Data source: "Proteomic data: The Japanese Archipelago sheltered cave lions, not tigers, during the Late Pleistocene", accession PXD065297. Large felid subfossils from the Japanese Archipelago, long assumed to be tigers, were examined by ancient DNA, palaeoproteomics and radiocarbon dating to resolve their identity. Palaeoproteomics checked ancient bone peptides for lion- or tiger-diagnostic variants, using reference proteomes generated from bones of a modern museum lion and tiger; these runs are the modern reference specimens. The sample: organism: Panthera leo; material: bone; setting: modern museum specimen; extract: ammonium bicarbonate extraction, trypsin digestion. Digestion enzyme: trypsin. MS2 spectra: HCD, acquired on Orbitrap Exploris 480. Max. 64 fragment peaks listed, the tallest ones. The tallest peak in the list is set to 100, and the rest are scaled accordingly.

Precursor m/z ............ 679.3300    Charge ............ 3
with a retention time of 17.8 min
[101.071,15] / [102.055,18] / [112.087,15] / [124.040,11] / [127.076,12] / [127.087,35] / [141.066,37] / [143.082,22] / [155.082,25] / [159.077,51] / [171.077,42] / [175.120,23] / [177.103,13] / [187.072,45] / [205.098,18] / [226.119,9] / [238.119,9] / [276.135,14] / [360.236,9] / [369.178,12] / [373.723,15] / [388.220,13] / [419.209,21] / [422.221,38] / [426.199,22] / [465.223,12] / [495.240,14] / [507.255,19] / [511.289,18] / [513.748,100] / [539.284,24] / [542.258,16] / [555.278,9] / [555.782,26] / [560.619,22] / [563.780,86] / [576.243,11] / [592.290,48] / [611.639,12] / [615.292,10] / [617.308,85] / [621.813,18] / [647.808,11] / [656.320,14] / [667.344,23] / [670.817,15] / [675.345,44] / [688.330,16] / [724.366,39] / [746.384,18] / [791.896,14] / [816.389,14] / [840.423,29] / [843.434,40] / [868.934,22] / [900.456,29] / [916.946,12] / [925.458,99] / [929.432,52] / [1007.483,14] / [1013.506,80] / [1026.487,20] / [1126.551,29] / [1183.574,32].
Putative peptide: GEP(+15.99)GPTGIQGP(+15.99)P(+15.99)GPAGEEGKR, 90%
Chemical formula: C84H134N26O33
Mass error: +3.7 ppm
Share of listed intensity explained: 64%
Backbone bonds with an ion: 14 of 20
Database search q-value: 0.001
Precursor neutral mass: 2034.968 Da
Stretches of unproven order: G1-E2, T6-I8, G16-E18, G19-K20
Ions assigned:
101.071 Imm-Q
102.055 Imm-E
112.087 Imm-R-NH3
127.087 int. GP-CO
143.082 int. P(+15.99)G-CO
155.082 int. GP
159.077 a2
171.077 int. P(+15.99)G
175.120 y1
187.072 b2
226.119 int. GPA
360.236 y3
369.178 int. P(+15.99)GPT
422.221 y8++
426.199 int. P(+15.99)GPTG
507.255 y10++
539.284 int. P(+15.99)GPTGI
563.780 y11++
592.290 y12++
617.308 y19+++
647.808 y13-NH3++
656.320 y13++
675.345 y6
746.384 y7
791.896 y16++
840.423 y17++
843.434 y8
868.934 y18++
900.456 y9
916.946 y19-NH3++
925.458 y19++
1013.506 y10
1126.551 y11
1183.574 y12